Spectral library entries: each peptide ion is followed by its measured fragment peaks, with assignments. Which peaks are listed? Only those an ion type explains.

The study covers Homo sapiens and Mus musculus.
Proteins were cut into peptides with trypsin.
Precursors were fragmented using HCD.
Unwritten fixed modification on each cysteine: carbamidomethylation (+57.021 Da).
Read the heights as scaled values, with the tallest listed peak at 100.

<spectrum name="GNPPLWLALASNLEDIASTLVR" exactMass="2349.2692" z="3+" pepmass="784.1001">
<peak_mz>102.055 155.045 159.092 172.071 175.120 274.187 308.197 387.271 488.317 494.274 575.352 646.388 678.395 759.472 761.393 778.417 849.455 874.501 962.534 985.523 1003.545 1116.620 1317.692</peak_mz>
<y>8 12 9 21 23 10 16 12 11 11 63 100 18 31 5 11 15 62 10 8 57 17 11</y>
<ann>"Imm-E" "b2-NH3" "Imm-W" "b2" "y1" "y2" "internal PPL" "y3" "y4" "internal PPLW" "y5" "y6" "internal PPLWLA" "y7" "b7-NH3" "b7" "b8" "y8" "b9" "y9-H2O" "y9" "y10" "y12"</ann>
</spectrum>
Confidence in the match: firm, 99%

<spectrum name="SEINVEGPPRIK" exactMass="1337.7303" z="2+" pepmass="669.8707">
<peak_mz>129.102 130.086 147.113 186.123 189.086 200.138 214.119 217.082 228.134 330.164 444.208 610.406 667.425 778.453 796.465 992.559 1009.575</peak_mz>
<y>46 21 22 29 32 6 8 100 43 8 23 31 81 8 84 6 29</y>
<ann>"y1-H2O" "y1-NH3" "y1" "internal NV-CO" "a2" "internal IN-CO" "internal NV" "b2" "internal IN" "b3" "b4" "y5" "y6" "y7-H2O" "y7" "y9-NH3" "y9"</ann>
</spectrum>
Confidence in the match: firm, 99%

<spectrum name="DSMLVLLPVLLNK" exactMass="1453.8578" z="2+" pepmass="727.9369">
<peak_mz>104.053 129.102 130.086 147.113 169.134 185.165 197.129 199.180 200.139 203.066 213.160 217.137 219.080 227.175 228.134 245.132 261.156 306.111 310.212 316.095 326.244 332.164 334.106 344.200 374.240 419.196 423.296 429.178 431.232 447.190 487.323 518.264 528.244 537.340 546.259 659.342 666.421 683.444 796.528 909.613 1008.682 1121.769</peak_mz>
<y>89 17 8 15 12 14 19 5 9 16 18 11 7 7 6 12 27 11 44 84 9 10 91 5 23 8 33 8 5 58 26 6 7 5 24 10 9 100 43 59 39 10</y>
<ann>"Imm-M" "y1-H2O" "y1-NH3" "y1" "internal PV-CO" "internal LV-CO" "internal PV" "internal LL-CO" "internal LN-CO" "b2" "internal LV" "internal ML-CO" "internal SM" "internal LL" "internal LN" "internal ML" "y2" "a3" "internal LPV" "b3-H2O" "internal LVL" "internal SML" "b3" "internal MLV" "y3" "a4" "internal VLLP" "b4-H2O" "internal SMLV" "b4" "y4" "a5" "b5-H2O" "internal PVLLN" "b5" "b6" "y6-NH3" "y6" "y7" "y8" "y9" "y10"</ann>
</spectrum>
Confidence in the match: firm, 99%

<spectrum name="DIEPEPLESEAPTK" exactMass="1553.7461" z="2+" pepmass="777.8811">
<peak_mz>102.055 129.102 130.086 141.102 147.113 169.097 181.097 183.149 199.108 201.123 209.091 211.144 227.102 229.118 243.133 248.160 327.203 340.187 345.213 358.161 416.250 437.241 477.249 486.256 545.289 556.261 566.283 590.303 599.304 627.298 632.325 743.353 761.366 874.454 971.504 1100.547 1179.592 1197.599 1308.623 1326.641</peak_mz>
<y>12 9 4 5 9 2 4 8 28 100 5 6 39 42 3 2 3 8 19 8 13 2 2 36 3 3 3 2 12 8 17 3 18 6 61 4 2 38 3 3</y>
<ann>"Imm-E" "y1-H2O" "y1-NH3" "internal AP-CO" "y1" "internal AP" "internal PT-H2O" "internal PL-CO" "internal PT" "a2" "internal EP-H2O" "internal PL" "internal EP" "b2" "internal IE" "y2" "y3-H2O" "internal IEP" "y3" "b3" "y4" "internal PEPL" "y9-H2O(2+)" "y9(2+)" "y5" "internal PLESE" "internal PEPLE" "y11-H2O(2+)" "y11(2+)" "internal PLESEA" "y6" "y7-H2O" "y7" "y8" "y9" "y10" "y11-H2O" "y11" "y12-H2O" "y12"</ann>
</spectrum>
Confidence in the match: firm, 99%

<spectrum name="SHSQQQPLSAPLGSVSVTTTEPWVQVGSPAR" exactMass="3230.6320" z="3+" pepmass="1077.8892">
<peak_mz>110.072 159.092 175.120 183.149 185.092 211.144 225.099 242.113 268.166 284.139 343.208 355.197 383.207 430.241 487.263 523.754 541.302 548.799 568.245 586.335 696.304 700.847 714.389 750.385 793.898 813.459 843.435 906.443 975.460 993.476 999.544 1046.503 1064.513 1096.591 1225.633 1326.682 1427.729 1528.776 1714.880</peak_mz>
<y>5 5 9 8 8 7 7 4 8 8 14 7 4 7 24 5 5 10 10 12 40 5 20 6 7 10 5 16 6 13 5 17 35 100 22 20 14 18 8</y>
<ann>"Imm-H" "Imm-W" "y1" "internal PL-CO" "internal SP" "internal PL" "b2" "internal GSP" "internal PLG" "a3" "y3" "internal PLGS" "internal PWV" "y4" "y5" "b10-H2O(2+)" "internal PLGSVS" "y10(2+)" "b5" "y6" "b6" "b14-H2O(2+)" "y7" "b15-H2O(2+)" "b16-H2O(2+)" "y8" "b17-H2O(2+)" "b8" "b9-H2O" "b9" "y9" "b10-H2O" "b10" "y10" "y11" "y12" "y13" "y14" "y16"</ann>
</spectrum>
Confidence in the match: firm, 99%

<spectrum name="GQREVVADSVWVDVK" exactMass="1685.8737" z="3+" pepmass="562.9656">
<peak_mz>101.071 102.055 129.102 130.086 143.118 147.113 159.092 159.112 171.113 187.071 187.107 246.181 258.162 286.156 342.188 361.208 401.181 443.237 460.276 471.231 500.249 542.307 570.300 646.355 669.367 712.413 740.405 745.431 832.453 855.431 924.453 942.463 947.483 1013.533 1018.521 1041.534</peak_mz>
<y>11 13 60 51 9 72 90 21 11 12 13 82 23 30 9 49 52 9 41 32 12 34 68 100 53 9 24 13 21 40 34 26 17 11 11 10</y>
<ann>"Imm-Q" "Imm-E" "y1-H2O" "y1-NH3" "internal VA-CO" "y1" "Imm-W" "internal SV-CO" "internal VA" "internal AD" "internal SV" "y2" "internal VW-CO" "internal VW" "b3" "y3" "internal WVD" "a4" "y4" "b4" "internal VWVD" "a5" "b5" "y5" "b6" "a7" "b7" "y6" "y7" "b8" "b9-H2O" "b9" "y8" "a10" "y9" "b10"</ann>
</spectrum>
Confidence in the match: firm, 99%